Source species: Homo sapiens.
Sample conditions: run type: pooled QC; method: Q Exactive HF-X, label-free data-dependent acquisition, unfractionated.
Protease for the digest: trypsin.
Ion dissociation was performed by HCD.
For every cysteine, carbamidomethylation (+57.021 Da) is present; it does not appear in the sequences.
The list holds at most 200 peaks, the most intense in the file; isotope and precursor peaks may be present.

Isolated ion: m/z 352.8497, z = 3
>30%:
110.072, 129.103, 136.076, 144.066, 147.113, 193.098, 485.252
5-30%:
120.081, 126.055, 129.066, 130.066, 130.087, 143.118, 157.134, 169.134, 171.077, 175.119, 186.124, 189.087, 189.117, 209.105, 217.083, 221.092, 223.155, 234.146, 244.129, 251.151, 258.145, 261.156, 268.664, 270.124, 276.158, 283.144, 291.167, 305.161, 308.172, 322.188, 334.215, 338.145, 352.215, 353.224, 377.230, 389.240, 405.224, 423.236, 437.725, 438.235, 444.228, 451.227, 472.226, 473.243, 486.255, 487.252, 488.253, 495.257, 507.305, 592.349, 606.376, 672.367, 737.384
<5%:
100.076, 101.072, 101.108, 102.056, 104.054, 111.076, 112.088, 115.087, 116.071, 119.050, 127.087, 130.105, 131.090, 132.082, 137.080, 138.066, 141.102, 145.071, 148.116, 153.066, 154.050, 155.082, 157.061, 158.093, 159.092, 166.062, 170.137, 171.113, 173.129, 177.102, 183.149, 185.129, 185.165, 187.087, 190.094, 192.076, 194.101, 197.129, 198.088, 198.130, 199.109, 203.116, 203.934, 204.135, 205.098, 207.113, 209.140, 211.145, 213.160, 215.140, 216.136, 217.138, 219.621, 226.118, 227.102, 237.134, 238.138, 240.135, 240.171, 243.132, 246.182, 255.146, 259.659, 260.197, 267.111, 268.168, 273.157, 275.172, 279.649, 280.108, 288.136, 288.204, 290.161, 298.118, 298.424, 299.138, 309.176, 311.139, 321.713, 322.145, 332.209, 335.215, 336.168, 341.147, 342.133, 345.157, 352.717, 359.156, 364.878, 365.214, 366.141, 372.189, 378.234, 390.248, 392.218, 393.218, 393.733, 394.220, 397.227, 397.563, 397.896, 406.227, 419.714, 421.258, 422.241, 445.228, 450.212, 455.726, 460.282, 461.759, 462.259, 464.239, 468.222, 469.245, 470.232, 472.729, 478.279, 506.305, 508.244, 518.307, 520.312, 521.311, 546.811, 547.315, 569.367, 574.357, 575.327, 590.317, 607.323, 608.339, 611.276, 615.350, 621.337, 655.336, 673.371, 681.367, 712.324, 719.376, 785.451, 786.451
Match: QPDTPTELR [40%]
Ions assigned: 175.119 is y1, 288.204 is y2, 615.350 is y5, 308.172 is y5(2+), 226.118 is b2, 341.147 is b3, 158.093 is y1-NH3, 101.072 is a1, 102.056 is imm(E), 112.088 is imm(R-NH3)